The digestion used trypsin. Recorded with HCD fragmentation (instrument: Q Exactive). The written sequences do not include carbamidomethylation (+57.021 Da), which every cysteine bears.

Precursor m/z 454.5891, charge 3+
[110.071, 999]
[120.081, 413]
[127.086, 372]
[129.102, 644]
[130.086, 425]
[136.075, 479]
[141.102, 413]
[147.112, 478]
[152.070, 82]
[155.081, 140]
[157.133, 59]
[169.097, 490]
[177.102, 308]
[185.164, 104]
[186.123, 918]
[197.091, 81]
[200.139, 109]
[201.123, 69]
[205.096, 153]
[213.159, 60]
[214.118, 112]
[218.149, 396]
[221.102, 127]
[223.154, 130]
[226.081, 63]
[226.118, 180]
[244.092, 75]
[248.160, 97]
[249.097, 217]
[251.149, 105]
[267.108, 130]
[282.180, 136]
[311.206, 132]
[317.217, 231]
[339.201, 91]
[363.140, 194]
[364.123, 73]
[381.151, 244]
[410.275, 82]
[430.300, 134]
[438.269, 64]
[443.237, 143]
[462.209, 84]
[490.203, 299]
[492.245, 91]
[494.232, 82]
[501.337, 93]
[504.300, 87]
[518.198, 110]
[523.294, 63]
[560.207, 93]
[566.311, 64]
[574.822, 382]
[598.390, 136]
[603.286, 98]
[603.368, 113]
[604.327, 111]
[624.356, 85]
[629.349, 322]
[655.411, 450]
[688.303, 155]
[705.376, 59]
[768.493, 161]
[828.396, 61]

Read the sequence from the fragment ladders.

The precursor appears at m/z 454.5891 with charge 3+; its neutral mass is 1360.745 Da.

y ladder, read from the C-terminal end, beginning with water plus a proton (19.018):
y1 147.112: +128.094 = K
y2 218.149: +71.037 = A
y3 317.217: +99.068 = V
y4 430.300: +113.083 = L/I
y5 501.337: +71.037 = A
y6 598.390: +97.053 = P
y7 655.411: +57.021 = G
y8 768.493: +113.082 = L/I
From the final y ion to the full peptide (MH+): 593.26 = an open gap

Together the steps give <gap 593.26>LGPALVAK, with each open stretch written as its mass. Any L could be I.

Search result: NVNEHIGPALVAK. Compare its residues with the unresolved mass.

593.26 Da is NVNEH, whose residues add up to 593.256.
Peptide mass: 1360.746 Da (calculated).

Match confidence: almost certain
Fragment ions: H immonium 110.071, y1-H2O 129.102, y1-NH3 130.086, y1 147.112, a2 186.123, b2-NH3 197.091, y2-H2O 200.139, y2-NH3 201.123, b2 214.118, y2 218.149, internal GPA 226.118, internal PAL 282.180, y3 317.217, internal IGPA 339.201, internal NEH-H2O 363.140, internal NEH 381.151, y4 430.300, internal NEHI 494.232, y5 501.337, y11-NH3++ 566.311, y11++ 574.822, y6 598.390, y12++ 624.356, y7 655.411, y8 768.493